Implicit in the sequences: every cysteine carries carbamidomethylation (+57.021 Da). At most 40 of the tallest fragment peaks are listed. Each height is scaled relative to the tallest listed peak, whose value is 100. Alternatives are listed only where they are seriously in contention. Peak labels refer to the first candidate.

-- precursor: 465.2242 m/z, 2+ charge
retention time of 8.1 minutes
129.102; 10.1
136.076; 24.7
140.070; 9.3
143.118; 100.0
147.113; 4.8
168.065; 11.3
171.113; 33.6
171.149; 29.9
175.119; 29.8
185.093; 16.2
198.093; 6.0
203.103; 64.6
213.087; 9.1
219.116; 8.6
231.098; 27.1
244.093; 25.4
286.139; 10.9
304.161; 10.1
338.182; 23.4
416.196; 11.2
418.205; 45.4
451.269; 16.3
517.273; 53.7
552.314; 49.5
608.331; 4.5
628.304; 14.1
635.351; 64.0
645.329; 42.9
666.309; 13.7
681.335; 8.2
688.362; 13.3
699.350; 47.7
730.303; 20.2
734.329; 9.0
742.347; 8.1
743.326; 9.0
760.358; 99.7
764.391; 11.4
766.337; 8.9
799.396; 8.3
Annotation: 175.119 -> y1, 338.182 -> y2, 451.269 -> y3, 552.314 -> y4, 699.350 -> y5, 231.098 -> b2, 635.351 -> y5-CH4SO, 681.335 -> y5-H2O, 764.391 -> y6-CH4SO, 213.087 -> b2-H2O, 203.103 -> a2, 136.076 -> Imm-Y
Peptide candidates:
  TEM(ox)TIYR (almost certain, 99%)
Mods: oxidation on M3
Formula: C39H64N10O14S
Monoisotopic mass: 928.4324 Da
Explained intensity: 37%
Bond coverage: 5 of 6
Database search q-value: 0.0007
Organism: Stylophora pistillata
Precursor neutral mass: 928.434 Da

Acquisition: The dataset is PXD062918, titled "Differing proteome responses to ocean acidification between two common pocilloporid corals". organism=Stylophora pistillata. Conditions of this sample: material: whole body tissue; treatment: seawater pCO2 ~480 ppm (control); time: 62 days; medium: seawater at 28 C; method: Q Exactive HF, label-free. For digestion, trypsin was used. Dissociation method: HCD.